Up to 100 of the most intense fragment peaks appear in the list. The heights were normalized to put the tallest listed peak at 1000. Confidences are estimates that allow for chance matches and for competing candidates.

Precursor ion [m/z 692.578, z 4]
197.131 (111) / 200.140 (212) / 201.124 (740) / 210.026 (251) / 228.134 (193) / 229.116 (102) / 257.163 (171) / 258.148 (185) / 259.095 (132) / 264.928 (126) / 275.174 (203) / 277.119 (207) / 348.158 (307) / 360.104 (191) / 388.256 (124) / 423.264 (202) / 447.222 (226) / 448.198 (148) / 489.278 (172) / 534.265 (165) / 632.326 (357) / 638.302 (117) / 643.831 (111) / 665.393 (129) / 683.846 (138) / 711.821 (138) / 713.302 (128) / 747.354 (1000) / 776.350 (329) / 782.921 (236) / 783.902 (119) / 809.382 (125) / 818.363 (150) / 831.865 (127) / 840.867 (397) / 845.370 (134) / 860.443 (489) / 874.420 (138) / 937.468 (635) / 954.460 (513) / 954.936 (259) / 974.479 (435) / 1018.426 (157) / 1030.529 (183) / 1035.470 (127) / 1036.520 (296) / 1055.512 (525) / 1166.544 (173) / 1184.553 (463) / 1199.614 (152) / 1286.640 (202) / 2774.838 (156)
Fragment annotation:
275.174 → y2
388.256 → y3
632.326 → y5
747.354 → y6
860.443 → y7
974.479 → y8
1018.426 → b9
711.821 → b12(2+)
776.350 → b13(2+)
840.867 → b14(2+)
257.163 → y2-H2O
258.148 → y2-NH3
638.302 → b11-H2O(2+)
831.865 → b14-H2O(2+)
360.104 → int DDE
Leading candidate: KIEDENDSSKFEEEINIDDEIQK
ID confidence: high
PTMs: none
Elemental formula: C116H183N29O49
Monoisotopic mass: 2766.2719 Da
Observed mass: 2766.283 Da
Residues whose order the peaks leave open: K1-S9, K10-E12, D19-E20, Q22-K23

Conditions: For digestion, trypsin was used. Precursors were fragmented using HCD.